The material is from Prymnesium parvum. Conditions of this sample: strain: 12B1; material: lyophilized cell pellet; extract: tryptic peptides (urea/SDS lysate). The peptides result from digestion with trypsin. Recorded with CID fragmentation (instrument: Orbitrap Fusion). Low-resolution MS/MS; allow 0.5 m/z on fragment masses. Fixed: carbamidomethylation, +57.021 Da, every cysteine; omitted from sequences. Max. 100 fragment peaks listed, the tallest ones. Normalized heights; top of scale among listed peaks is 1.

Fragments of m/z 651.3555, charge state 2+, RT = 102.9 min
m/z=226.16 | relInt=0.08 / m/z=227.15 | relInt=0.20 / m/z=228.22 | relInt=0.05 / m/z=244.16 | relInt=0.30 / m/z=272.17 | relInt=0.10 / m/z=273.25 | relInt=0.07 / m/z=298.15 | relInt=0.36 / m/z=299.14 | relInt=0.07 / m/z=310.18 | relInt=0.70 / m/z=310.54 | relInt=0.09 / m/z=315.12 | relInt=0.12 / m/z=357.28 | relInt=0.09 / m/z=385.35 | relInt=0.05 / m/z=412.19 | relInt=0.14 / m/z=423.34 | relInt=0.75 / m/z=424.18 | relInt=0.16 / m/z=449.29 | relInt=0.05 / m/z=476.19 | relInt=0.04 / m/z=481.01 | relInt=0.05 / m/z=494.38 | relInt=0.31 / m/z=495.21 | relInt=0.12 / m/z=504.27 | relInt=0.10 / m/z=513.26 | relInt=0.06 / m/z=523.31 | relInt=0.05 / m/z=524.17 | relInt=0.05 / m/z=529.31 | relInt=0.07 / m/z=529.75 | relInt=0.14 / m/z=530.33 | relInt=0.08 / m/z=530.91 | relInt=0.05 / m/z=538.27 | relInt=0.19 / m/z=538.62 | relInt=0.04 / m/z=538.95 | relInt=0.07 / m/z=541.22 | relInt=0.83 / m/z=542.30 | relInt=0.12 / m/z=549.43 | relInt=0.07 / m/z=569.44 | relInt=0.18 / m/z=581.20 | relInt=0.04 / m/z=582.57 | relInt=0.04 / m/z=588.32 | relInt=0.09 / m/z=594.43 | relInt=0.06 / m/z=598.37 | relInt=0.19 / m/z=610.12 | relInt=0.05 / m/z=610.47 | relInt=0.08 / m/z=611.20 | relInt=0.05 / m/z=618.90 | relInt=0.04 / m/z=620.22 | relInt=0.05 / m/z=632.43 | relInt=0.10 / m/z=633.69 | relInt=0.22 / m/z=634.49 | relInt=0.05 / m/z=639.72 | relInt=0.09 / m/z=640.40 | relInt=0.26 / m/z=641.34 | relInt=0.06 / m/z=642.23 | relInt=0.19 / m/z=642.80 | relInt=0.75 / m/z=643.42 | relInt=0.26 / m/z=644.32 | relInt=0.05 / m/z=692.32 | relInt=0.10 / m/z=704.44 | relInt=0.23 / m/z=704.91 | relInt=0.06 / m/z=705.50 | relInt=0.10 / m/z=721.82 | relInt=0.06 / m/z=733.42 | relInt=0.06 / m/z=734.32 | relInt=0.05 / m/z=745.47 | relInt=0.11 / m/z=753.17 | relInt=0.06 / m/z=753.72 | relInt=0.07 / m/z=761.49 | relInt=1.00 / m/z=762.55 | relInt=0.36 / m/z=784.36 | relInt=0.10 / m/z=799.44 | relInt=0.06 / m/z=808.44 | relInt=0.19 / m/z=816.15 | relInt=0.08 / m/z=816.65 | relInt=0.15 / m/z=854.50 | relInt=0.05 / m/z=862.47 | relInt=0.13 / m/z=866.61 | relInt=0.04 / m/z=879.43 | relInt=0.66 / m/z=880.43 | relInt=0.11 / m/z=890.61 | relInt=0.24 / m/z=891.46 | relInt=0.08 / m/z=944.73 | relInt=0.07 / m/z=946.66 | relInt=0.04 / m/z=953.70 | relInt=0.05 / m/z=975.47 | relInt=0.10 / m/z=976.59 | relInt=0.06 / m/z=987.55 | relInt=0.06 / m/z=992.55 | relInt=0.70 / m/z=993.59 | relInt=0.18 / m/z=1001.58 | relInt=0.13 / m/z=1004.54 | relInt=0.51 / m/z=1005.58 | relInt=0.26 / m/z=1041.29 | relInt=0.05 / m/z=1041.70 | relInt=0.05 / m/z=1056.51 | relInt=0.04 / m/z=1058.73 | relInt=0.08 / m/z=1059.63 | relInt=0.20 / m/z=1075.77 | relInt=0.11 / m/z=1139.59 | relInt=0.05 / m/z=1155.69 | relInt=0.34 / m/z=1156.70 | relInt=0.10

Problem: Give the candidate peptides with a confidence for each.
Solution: [Formyl]-VVANEGPLALYK - good, 85%

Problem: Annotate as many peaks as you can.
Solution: 227.15 (b2), 298.15 (b3), 310.18 (y2), 412.19 (b4), 423.34 (y3), 424.18 (y3 iso1), 494.38 (y4), 495.21 (y4 iso1), 513.26 (a5), 523.31 (b5-H2O), 524.17 (b5-NH3), 538.27 (y10^2), 541.22 (b5), 542.30 (b5 iso1), 581.20 (b6-NH3), 598.37 (b6), 642.80 (prec-H2O^2), 704.44 (y6), 761.49 (y7), 762.55 (y7 iso1), 808.44 (b8), 862.47 (b9-NH3), 879.43 (b9), 880.43 (b9 iso1), 890.61 (y8), 891.46 (y8 iso1), 975.47 (b10-NH3), 976.59 (b10-NH3 iso1), 987.55 (y9-NH3), 992.55 (b10), 993.59 (b10 iso1), 1004.54 (y9), 1005.58 (y9 iso1), 1155.69 (b11), 1156.70 (b11 iso1)